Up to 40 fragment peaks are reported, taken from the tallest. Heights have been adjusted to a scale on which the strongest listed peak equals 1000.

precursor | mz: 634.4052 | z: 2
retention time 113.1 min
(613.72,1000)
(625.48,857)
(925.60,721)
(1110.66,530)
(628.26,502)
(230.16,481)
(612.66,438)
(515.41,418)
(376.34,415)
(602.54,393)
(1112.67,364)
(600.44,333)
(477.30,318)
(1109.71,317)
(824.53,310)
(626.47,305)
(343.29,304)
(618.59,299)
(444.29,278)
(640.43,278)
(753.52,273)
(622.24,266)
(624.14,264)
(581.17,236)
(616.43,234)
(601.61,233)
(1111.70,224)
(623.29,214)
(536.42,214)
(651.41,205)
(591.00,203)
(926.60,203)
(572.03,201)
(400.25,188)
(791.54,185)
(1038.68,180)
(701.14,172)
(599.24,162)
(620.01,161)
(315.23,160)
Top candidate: [+229.1629]-LTALYTK[+229.1629]
Confidence in the match: high
PTMs: a TMT 6/10/11-plex tag on the N-terminus and a TMT 6/10/11-plex tag on K7; Formula: C54[13C]8H104N10[15N]2O15; Monoisotopic mass: 1266.7953 Da; Precursor mass error: +0.4 ppm; Matched intensity: 36%; Bonds covered: 6 of 6; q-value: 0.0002; Species: Homo sapiens; Neutral mass: 1266.796 Da; Residues the ladder does not order: none
Marked peaks:
376.34 y1
477.30 y2
640.43 y3
753.52 y4
824.53 y5
925.60 y6
343.29 b1
444.29 b2
515.41 b3
791.54 b5
315.23 a1
625.48 p-H2O 2+
926.60 y6 isotope

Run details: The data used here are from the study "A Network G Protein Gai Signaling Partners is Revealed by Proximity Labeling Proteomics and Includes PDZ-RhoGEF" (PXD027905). Derived from Homo sapiens. The proteins underwent trypsin digestion. Setup: Orbitrap Fusion, CID. Fragment tolerance: 0.5 m/z.